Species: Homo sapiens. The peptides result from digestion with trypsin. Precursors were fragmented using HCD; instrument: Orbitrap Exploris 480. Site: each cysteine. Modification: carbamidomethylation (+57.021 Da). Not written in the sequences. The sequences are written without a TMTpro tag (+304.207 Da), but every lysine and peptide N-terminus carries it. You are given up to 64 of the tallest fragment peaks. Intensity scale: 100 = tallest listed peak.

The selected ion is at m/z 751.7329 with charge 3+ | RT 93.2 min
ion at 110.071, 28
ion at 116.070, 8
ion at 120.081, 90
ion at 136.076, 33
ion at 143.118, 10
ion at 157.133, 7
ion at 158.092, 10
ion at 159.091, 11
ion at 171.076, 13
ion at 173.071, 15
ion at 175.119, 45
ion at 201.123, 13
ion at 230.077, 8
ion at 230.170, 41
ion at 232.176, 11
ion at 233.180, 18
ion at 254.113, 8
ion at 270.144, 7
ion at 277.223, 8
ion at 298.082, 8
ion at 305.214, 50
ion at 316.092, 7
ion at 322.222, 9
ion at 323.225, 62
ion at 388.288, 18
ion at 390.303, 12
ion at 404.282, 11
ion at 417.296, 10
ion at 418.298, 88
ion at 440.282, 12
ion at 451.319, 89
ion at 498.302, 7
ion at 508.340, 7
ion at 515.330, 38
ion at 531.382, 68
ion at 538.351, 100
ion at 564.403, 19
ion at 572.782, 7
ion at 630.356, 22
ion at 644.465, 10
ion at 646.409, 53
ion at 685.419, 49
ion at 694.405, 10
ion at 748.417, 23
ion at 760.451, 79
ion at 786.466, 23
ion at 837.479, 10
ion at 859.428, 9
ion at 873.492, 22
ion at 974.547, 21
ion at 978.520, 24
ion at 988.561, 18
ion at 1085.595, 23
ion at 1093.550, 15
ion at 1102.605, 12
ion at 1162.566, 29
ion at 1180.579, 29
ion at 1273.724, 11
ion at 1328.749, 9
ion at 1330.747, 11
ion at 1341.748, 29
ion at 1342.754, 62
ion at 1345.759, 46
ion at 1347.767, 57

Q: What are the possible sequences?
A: LLDNW(diox)DSVTSTFSK
Probability: 0.90

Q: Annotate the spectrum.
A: 120.081 (Imm-F) | 159.091 (Imm-W) | 201.123 (VT internal) | 230.077 (DN internal) | 305.214 (tag ion) | 390.303 (a1) | 418.298 (b1) | 451.319 (y1) | 531.382 (b2) | 538.351 (y2) | 646.409 (b3) | 685.419 (y3) | 760.451 (b4) | 786.466 (y4) | 873.492 (y5) | 974.547 (y6) | 978.520 (b5) | 1093.550 (b6) | 1162.566 (b7-H2O) | 1180.579 (b7)

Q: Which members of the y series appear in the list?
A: y1, y2, y3, y4, y5 and y6.

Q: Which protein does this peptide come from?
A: Apolipoprotein A-I (APOA1, P02647), residues 70 to 83.

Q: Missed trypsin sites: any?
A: The peptide contains none.

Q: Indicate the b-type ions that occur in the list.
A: b1, b2, b3, b4, b5, b6 and b7.